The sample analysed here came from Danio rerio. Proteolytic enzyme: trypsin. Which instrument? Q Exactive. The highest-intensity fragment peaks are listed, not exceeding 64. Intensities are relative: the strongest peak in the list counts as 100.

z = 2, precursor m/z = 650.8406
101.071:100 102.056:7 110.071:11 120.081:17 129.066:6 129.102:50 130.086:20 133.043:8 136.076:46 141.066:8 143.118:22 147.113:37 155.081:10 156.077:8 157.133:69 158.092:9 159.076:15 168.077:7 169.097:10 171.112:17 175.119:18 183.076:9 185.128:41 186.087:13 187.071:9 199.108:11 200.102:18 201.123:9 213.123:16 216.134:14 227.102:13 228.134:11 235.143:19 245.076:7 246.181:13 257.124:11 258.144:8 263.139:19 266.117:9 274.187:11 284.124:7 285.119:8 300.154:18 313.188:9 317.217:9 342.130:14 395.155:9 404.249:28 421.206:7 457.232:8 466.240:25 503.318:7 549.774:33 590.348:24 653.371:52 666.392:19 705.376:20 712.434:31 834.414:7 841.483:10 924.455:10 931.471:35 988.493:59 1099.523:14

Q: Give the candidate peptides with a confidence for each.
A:
#1 LAQGPEDSVSAVK (prob. 0.99)

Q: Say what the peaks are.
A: 101.071 -> Q immonium, 102.056 -> E immonium, 129.102 -> y1-H2O, 130.086 -> y1-NH3, 147.113 -> y1, 157.133 -> a2, 185.128 -> b2, 246.181 -> y2, 257.124 -> AQG internal, 258.144 -> VSA internal, 284.124 -> GPE internal, 313.188 -> b3, 317.217 -> y3, 342.130 -> PED internal, 404.249 -> y4, 457.232 -> y9-H2O 2+, 466.240 -> y9 2+, 503.318 -> y5, 549.774 -> y11-H2O 2+, 590.348 -> y6, 705.376 -> y7, 834.414 -> y8, 931.471 -> y9, 988.493 -> y10, 1099.523 -> y11-NH3

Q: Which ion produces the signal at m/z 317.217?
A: m/z 317.217 is y3: the last 3 residues (AVK), charge 1+.

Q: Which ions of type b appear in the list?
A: b2 and b3.

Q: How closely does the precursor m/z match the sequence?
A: The calculated value is m/z 650.8408, and the resulting error is -0.3 ppm.

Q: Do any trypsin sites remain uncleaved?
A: The peptide contains none.